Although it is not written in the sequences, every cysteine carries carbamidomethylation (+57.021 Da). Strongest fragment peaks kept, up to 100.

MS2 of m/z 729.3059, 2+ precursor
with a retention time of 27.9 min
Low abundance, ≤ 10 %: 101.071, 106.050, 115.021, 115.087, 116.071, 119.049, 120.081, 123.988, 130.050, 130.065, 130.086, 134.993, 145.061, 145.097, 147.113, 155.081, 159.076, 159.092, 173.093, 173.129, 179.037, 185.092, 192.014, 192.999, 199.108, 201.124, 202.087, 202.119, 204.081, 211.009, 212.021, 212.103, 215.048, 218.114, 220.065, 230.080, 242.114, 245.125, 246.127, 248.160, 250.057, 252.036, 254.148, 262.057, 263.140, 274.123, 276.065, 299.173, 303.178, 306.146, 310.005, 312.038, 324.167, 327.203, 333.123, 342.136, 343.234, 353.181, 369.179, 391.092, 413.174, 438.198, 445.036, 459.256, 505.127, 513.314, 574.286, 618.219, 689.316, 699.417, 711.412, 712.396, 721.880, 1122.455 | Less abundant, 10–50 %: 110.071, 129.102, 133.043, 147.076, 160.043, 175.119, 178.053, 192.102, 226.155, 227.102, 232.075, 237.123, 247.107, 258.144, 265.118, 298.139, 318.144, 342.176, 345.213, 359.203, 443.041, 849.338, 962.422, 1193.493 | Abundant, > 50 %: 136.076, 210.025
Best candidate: YTACLCDDNPKT
Confidence: 0.99
Modified residues: only the fixed ones
Calculated mass: 1456.5963 Da
Precursor error: +0.7 ppm
Intensity explained: 29%
Backbone bonds with an ion: 9 of 11
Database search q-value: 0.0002
Protein's organism: Homo sapiens
Measured neutral mass: 1456.597 Da
Termini: one end was not made by the enzyme
Stretches of unproven order: Y1-T2, K11-T12
Peak labels:
133.043 → imm. C(cam)
136.076 → imm. Y
237.123 → a2
247.107 → b2-H2O
248.160 → y2
265.118 → b2
318.144 → b3-H2O
327.203 → y3-H2O
333.123 → int TAC
345.213 → y3
391.092 → int CDD
459.256 → y4
574.286 → y5
689.316 → y6
849.338 → y7
962.422 → y8
1122.455 → y9
1193.493 → y10

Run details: The sample analysed here came from Homo sapiens. Conditions of this sample: run type: pooled QC. Enzyme used for proteolysis: trypsin. Fragmentation was carried out by HCD, with Q Exactive Plus as the instrument.